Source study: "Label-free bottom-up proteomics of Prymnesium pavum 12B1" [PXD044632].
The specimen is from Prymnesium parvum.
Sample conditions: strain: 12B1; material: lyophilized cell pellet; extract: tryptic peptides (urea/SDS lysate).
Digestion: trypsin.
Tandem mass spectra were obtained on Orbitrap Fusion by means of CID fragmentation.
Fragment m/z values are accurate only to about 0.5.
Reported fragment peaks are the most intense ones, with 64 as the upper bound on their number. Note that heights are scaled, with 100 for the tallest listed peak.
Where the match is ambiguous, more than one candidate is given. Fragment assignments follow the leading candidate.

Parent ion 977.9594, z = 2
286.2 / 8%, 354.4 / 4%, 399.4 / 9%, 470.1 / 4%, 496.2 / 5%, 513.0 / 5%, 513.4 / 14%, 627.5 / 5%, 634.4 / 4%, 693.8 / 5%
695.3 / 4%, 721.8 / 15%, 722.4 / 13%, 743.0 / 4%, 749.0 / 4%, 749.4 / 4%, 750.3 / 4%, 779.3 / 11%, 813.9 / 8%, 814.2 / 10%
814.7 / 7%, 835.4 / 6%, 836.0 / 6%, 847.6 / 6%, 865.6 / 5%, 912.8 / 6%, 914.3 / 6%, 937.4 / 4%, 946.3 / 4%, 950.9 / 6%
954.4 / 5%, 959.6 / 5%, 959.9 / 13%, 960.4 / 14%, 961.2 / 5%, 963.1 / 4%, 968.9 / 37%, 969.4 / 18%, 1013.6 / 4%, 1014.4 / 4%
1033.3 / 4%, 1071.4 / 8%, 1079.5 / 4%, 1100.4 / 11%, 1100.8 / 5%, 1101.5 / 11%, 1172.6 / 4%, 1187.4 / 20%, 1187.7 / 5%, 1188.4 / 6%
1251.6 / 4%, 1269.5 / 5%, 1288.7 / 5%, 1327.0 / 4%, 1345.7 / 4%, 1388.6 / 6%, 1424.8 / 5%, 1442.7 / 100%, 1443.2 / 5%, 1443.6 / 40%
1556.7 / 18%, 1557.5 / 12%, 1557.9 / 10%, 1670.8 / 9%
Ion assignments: 1442.7 (y13+) | 968.9 (precursor-H2O++) | 1187.4 (y10+) | 1556.7 (y14+) | 721.8 (y13++) | 513.4 (b4+) | 1557.5 (y14+ isotope) | 779.3 (y14++) | 1100.4 (y9+) | 399.4 (b3+) | 286.2 (b2+) | 835.4 (y15++) | 1424.8 (y13-H2O+) | 1288.7 (y11+) | 496.2 (b4-NH3+) | 634.4 (y5+) | 750.3 (b7-H2O+) | 1013.6 (y8+) | 749.4 (y6+) | 1345.7 (y12+)
Hits:
  WVLNPGTSSTYDEWTAK [99%]
Mods: none | Calculated monoisotopic mass: 1953.9109 Da | Intensity explained: 48% | Cleavages seen: 10 of 16 | Source protein: Calmodulin (AB1Y20_003034, A0AB34JAQ5) | Residues: 2004-2020 | Taxon: Prymnesium parvum